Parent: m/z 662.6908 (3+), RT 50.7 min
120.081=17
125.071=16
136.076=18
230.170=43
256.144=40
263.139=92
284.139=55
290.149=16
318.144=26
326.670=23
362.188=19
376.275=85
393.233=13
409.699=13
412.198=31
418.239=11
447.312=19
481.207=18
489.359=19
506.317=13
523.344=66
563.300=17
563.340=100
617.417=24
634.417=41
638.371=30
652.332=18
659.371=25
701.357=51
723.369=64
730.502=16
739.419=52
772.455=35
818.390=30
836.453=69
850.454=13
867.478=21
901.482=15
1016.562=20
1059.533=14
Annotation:
376.275,y1
523.344,y2
638.371,y3
739.419,y4
867.478,y5
652.332,b3
723.369,b4
836.453,b5
506.317,y2-NH3
850.454,y5-NH3
659.371,b4-CH4SO
772.455,b5-CH4SO
412.198,PWQ internal
120.081,Imm-F
230.170,tag ion
Proposed peptide: [TMT6plex]-M[Oxidation]FQALPWQTDFK[TMT6plex] (prob. 90%)
Molecular formula: C88[13C]8H142N18[15N]2O23S | Calculated monoisotopic mass: 1985.0487 Da | Error: +1.0 ppm | Backbone bonds with an ion: 8 of 11 | Neutral mass: 1985.051 Da | Residues the ladder does not order: M1-Q3, P6-W7

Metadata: The sample comes from Oceanidesulfovibrio marinus. Sample conditions: run type: fraction series; strain: CS1; material: cells. enzyme=trypsin. MS instrument: Q Exactive Plus | fragmentation: HCD.